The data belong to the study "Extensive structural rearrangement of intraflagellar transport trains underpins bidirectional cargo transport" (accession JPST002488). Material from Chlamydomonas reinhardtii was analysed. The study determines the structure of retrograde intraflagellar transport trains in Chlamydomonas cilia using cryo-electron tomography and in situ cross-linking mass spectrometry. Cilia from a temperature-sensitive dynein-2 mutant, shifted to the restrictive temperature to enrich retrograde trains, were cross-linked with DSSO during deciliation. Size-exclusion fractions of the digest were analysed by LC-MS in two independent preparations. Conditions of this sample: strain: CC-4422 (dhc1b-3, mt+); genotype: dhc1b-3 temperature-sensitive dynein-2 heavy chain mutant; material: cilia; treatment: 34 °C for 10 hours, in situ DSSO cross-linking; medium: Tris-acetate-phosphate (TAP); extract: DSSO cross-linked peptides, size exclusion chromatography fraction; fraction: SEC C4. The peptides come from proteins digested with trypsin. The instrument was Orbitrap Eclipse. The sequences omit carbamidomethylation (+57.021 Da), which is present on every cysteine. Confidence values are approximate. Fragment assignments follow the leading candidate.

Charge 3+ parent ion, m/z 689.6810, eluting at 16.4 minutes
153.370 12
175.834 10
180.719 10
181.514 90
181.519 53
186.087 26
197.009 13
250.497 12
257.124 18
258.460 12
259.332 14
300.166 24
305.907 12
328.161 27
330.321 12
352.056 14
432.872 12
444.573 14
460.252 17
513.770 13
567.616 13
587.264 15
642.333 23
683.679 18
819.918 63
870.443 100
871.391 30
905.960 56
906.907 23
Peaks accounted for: y4 at 460.252 | y10²⁺ at 513.770 | y17²⁺ at 819.918 | y18²⁺ +T at 870.443 | y19²⁺ +A at 905.960 | b3 +GGA at 186.087 | b4 +A at 257.124 | b5 +A at 328.161 | b8 +TGR at 642.333 | a5 at 300.166 | p-H2O³⁺ at 683.679
Candidates: {"GGAAATGRPGSTGPGQGQVVGER": "fairly confident"}
Modifications: none
Monoisotopic mass: 2066.0253 Da
Matched intensity: 51%
Bond coverage: 7 of 22
Organism: Chlamydomonas reinhardtii